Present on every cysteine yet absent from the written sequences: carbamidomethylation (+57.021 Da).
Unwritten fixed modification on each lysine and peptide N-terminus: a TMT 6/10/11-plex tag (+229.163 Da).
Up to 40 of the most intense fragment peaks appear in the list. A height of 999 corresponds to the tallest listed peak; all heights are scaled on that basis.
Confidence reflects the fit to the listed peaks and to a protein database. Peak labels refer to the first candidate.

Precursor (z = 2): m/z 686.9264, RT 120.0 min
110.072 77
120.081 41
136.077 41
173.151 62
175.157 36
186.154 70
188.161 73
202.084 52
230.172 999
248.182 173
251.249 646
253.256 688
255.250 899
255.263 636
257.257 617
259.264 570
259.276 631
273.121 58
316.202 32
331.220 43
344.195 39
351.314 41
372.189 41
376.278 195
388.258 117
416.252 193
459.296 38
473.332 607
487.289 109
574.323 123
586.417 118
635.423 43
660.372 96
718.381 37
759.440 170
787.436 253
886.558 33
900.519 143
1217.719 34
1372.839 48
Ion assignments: tag ion 230.172; ASN internal 273.121; ASNV internal 372.189; y1 376.278; a1 388.258; b1 416.252; a2 459.296; y2 473.332; b2 487.289; b3 574.323; y3 586.417; a5 759.440; b5 787.436; y6 886.558; b6 900.519; precursor 1372.839
Call: WASNVLPK - almost certain, 98%
Modifications: only the fixed ones; Explained intensity: 36%; Bond coverage: 6 of 7; Neutral mass: 1371.838 Da

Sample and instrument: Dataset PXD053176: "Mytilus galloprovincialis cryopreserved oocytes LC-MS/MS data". Sample origin: Mytilus galloprovincialis. Recorded for this sample: material: oocytes; multiplexed conditions: seawater control, DMSO 1.5 M, ethylene glycol 1.5 M, each cryoprotectant with flash freezing or monitored slow freezing; fraction: 8. Protease used: trypsin. For these measurements the instrument was LTQ Orbitrap Elite.